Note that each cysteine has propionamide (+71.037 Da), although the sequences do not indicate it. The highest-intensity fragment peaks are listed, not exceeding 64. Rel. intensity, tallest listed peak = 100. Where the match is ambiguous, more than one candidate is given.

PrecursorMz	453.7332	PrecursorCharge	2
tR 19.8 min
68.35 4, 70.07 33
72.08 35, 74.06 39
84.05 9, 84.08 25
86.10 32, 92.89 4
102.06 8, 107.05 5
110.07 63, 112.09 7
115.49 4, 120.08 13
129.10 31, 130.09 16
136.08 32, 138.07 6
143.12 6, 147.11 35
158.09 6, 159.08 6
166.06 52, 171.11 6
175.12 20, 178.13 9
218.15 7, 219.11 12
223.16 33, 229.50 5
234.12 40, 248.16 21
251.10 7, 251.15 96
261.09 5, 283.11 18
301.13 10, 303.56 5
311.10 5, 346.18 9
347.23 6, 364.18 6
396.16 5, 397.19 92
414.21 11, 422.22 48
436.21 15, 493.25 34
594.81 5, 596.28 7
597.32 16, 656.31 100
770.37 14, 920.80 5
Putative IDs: {"LHYFNGR": "99%"}
Mods: none; Calculated monoisotopic mass: 905.4508 Da; Share of listed intensity explained: 49%; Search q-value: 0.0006; Observed mass: 905.452 Da
Interpreted peaks:
68.35 4 (?), 70.07 33 (?)
72.08 35 (?), 74.06 39 (?)
84.05 9 (?), 84.08 25 (?)
86.10 32 (immonium L/I), 92.89 4 (?)
102.06 8 (?), 107.05 5 (?)
110.07 63 (immonium H), 112.09 7 (immonium R-17)
115.49 4 (?), 120.08 13 (immonium F)
129.10 31 (?), 130.09 16 (?)
136.08 32 (immonium Y), 138.07 6 (?)
143.12 6 (?), 147.11 35 (?)
158.09 6 (y1-17), 159.08 6 (?)
166.06 52 (?), 171.11 6 (?)
175.12 20 (y1), 178.13 9 (?)
218.15 7 (?), 219.11 12 (?)
223.16 33 (a2), 229.50 5 (?)
234.12 40 (?), 248.16 21 (?)
251.10 7 (?), 251.15 96 (b2)
261.09 5 (?), 283.11 18 (?)
301.13 10 (HY internal), 303.56 5 (?)
311.10 5 (?), 346.18 9 (y3)
347.23 6 (?), 364.18 6 (?)
396.16 5 (?), 397.19 92 (y6^2)
414.21 11 (b3), 422.22 48 (?)
436.21 15 (?), 493.25 34 (y4)
594.81 5 (?), 596.28 7 (?)
597.32 16 (?), 656.31 100 (y5)
770.37 14 (?), 920.80 5 (?)

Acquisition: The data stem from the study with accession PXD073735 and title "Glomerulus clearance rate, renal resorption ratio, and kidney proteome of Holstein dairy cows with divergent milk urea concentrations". The sample is from Bos taurus. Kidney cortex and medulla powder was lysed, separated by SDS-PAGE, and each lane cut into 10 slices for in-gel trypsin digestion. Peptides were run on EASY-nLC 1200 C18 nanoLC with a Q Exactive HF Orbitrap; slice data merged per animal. The enzyme used for digestion was trypsin. Note that the instrument was Q Exactive HF.